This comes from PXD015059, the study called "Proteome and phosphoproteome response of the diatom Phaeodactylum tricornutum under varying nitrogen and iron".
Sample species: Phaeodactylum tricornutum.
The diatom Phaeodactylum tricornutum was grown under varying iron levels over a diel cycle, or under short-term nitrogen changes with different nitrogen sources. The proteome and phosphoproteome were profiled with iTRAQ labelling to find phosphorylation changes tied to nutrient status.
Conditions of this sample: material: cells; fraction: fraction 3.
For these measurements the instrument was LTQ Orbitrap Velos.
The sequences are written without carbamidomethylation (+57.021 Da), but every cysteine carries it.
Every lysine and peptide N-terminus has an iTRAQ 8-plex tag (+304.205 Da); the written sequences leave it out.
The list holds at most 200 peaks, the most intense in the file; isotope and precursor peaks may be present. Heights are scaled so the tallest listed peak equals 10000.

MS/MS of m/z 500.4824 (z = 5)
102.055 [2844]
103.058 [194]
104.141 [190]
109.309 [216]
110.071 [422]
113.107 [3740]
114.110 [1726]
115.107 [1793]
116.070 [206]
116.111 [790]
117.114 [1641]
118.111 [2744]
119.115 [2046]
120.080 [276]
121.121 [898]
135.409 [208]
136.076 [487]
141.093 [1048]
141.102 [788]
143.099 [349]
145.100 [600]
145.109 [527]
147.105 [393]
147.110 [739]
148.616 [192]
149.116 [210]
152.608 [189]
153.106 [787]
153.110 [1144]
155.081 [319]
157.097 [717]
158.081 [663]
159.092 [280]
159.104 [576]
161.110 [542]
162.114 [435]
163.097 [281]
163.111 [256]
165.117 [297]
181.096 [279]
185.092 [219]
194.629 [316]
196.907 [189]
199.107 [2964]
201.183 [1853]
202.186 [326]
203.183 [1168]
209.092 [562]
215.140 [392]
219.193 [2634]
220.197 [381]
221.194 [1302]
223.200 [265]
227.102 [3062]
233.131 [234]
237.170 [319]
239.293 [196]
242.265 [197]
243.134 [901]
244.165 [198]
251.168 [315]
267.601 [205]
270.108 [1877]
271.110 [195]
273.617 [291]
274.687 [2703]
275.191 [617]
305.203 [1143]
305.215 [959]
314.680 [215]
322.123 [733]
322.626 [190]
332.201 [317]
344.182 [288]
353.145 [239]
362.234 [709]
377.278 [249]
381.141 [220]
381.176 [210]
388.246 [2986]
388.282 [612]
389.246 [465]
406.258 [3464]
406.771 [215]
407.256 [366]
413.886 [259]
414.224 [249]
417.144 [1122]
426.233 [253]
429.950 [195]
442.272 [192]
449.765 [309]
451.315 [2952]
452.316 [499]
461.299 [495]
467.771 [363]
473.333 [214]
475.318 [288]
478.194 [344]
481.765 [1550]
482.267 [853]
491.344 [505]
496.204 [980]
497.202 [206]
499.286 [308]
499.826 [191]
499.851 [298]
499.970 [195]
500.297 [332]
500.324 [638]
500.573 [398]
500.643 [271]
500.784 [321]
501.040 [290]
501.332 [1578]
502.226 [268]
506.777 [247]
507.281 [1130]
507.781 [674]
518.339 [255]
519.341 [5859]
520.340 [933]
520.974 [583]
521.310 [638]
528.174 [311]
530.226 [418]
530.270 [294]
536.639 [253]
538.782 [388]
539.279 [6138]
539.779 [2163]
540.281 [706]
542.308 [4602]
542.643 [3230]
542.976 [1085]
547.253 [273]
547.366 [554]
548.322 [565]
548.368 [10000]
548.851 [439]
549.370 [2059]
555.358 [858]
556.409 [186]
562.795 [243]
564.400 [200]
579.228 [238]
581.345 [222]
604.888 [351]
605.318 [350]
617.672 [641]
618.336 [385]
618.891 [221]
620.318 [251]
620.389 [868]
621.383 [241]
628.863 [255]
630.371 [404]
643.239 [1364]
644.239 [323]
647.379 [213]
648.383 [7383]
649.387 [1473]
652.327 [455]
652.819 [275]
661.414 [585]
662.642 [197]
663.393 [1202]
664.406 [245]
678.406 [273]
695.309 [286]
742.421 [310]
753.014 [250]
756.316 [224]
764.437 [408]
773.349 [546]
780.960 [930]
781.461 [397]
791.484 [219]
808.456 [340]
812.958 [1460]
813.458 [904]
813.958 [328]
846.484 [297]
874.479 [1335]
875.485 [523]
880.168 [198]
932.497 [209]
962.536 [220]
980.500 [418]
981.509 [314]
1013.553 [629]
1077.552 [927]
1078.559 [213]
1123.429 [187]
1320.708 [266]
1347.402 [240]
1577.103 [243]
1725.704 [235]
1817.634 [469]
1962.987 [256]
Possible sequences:
1. TLEPEPGDM(ox)LKDPK, probability 0.99
Mods: oxidation on M9
Elemental formula: C89[13C]21H184N25[15N]3O34S
Precursor error: -4.4 ppm
Matched intensity: 57%
Bonds covered: 10 of 13
Stretches of unproven order: P4-E5, G7-D8, L10-K11
Interpreted peaks:
ion	m/z
E immonium	102.055
E immonium+i	103.058
reporter	113.107
reporter	114.110
reporter	115.107
reporter	116.111
reporter	117.114
reporter	118.111
reporter	119.115
reporter	121.121
internal PG	155.081
internal EP-28	199.107
internal EP-18	209.092
internal LE-28	215.140
internal EP	227.102
internal LE	243.134
internal PGD	270.108
internal PGD+i	271.110
y2^2	274.687
y2^2+i	275.191
whole tag	305.215
y3^2	332.201
internal PEPG	381.176
b1	406.258
b1+i	407.256
internal PGDM(ox)	417.144
y1	451.315
y1+i	452.316
a2	491.344
internal PEPGD	496.204
internal PEPGD+i	497.202
b2	519.341
b2+i	520.340
internal PGDM(ox)L	530.226
y9^3	542.308
y9^3+i	542.643
y9^3+2i	542.976
y2	548.368
y2+i	549.370
y5^2	604.888
y11^3	617.672
a3	620.389
a3+i	621.383
b3-18	630.371
internal PEPGDM(ox)	643.239
internal PEPGDM(ox)+i	644.239
b3	648.383
b3+i	649.387
internal LKD	661.414
y3	663.393
y3+i	664.406
y6^2	678.406
y8^2	764.437
y9-64^2	780.960
y9-64^2+i	781.461
internal DM(ox)LK	808.456
y9^2	812.958
y9^2+i	813.458
y9^2+2i	813.958
a5	846.484
b5	874.479
b5+i	875.485